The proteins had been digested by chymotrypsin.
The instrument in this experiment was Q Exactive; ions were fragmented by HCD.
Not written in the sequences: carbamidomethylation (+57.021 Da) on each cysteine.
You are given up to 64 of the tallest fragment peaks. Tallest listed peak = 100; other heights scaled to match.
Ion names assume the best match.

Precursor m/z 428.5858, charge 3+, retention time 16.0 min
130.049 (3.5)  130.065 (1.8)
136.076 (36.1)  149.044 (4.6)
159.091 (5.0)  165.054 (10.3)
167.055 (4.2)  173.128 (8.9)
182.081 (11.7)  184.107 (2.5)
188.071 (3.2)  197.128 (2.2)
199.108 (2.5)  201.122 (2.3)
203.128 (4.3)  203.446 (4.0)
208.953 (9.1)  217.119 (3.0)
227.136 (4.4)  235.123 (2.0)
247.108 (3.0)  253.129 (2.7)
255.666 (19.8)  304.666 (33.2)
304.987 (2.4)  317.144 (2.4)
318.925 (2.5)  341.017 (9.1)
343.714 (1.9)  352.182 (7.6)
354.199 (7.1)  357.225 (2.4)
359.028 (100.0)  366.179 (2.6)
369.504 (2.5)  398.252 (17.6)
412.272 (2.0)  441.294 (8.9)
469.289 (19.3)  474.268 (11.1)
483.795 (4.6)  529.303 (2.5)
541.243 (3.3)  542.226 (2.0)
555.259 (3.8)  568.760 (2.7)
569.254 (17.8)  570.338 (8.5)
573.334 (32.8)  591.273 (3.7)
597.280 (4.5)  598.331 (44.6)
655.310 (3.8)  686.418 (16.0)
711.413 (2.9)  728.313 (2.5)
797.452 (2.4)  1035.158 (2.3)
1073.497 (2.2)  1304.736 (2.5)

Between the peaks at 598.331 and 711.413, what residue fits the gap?
Peak-to-peak difference 113.082; matches leucine or isoleucine (L/I), residue mass 113.084.

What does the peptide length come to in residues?
12 residues.

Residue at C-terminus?
Threonine, T.

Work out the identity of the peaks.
{"y2": 217.119, "y4": 474.268, "y5": 573.334, "y6": 686.418, "y6++": 343.714, "b4": 398.252, "b5": 469.289, "b6": 598.331, "b7": 711.413, "b9++": 483.795, "y2-H2O": 199.108, "y7-H2O": 797.452, "a5": 441.294, "a6": 570.338, "int VRT": 357.225}

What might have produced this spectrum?
1. RALGAEIVRTPT 0.99

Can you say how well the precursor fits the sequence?
Calculated m/z: 428.5859; error: -0.1 ppm.

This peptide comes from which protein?
Cystathionine beta-synthase (Cbs, Q91WT9), residues 179 to 190.

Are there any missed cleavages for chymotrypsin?
n = 1; after L3.

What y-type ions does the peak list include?
y2, y4, y5 and y6.